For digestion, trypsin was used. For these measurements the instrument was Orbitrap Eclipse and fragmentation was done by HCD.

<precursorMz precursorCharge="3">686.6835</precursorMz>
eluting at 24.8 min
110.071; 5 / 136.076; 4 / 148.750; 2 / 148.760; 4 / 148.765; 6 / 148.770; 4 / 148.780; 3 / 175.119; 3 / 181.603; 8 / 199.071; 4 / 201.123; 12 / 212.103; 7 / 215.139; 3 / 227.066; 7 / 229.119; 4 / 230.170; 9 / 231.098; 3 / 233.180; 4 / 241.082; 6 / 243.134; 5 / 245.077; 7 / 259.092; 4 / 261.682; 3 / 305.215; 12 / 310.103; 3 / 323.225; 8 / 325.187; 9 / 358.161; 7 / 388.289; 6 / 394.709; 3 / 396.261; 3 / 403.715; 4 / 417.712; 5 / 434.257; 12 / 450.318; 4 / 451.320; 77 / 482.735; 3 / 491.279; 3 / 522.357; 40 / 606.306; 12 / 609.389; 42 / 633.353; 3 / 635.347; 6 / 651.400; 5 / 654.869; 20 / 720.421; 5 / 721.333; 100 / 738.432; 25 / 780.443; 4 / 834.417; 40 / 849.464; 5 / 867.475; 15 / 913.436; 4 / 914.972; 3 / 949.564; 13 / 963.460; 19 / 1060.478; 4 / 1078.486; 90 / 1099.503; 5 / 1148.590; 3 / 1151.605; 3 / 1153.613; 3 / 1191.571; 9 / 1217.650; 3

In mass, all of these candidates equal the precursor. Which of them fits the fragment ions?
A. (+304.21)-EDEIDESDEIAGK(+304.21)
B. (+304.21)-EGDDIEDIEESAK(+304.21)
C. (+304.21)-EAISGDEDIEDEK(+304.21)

B
Ion matches (b and y): 2 for A, 14 for B and 2 for C.

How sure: secure
Explained peaks: 201.123 (internal DI-CO) | 215.139 (internal IE-CO) | 227.066 (internal ED-H2O) | 229.119 (internal DI) | 231.098 (internal EE-CO) | 241.082 (internal EE-H2O) | 243.134 (internal IE) | 245.077 (internal ED) | 259.092 (internal EE) | 261.682 (y2++) | 305.215 (intact tag) | 358.161 (internal DIE) | 434.257 (b1) | 451.320 (y1) | 491.279 (b2) | 522.357 (y2) | 606.306 (b3) | 609.389 (y3) | 720.421 (y4-H2O) | 721.333 (b4) | 738.432 (y4) | 834.417 (b5) | 849.464 (y5-H2O) | 867.475 (y5) | 963.460 (b6) | 1060.478 (b7-H2O) | 1078.486 (b7) | 1191.571 (b8)